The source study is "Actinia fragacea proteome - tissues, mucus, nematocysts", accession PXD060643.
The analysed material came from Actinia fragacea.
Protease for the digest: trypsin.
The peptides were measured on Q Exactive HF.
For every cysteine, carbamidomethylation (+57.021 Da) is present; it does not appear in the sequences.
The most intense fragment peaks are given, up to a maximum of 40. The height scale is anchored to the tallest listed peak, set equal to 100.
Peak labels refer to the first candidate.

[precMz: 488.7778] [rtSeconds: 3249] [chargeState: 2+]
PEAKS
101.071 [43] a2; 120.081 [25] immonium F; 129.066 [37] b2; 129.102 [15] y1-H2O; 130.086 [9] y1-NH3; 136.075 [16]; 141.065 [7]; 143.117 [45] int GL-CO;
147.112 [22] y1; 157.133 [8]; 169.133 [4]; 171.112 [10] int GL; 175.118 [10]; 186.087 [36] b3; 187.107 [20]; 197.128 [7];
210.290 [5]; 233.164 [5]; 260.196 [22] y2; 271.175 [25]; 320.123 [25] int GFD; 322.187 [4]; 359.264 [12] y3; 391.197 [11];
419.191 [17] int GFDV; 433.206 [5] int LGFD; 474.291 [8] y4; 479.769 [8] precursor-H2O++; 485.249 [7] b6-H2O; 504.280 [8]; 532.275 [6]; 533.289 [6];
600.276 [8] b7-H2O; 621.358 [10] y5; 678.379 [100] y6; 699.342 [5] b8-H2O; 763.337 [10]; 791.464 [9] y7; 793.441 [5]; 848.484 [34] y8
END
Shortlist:
1) GAGLGFDVLK, 99%
Mass error: +2.2 ppm
Matched intensity: 77%
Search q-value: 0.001
Stretches of unproven order: G1-A2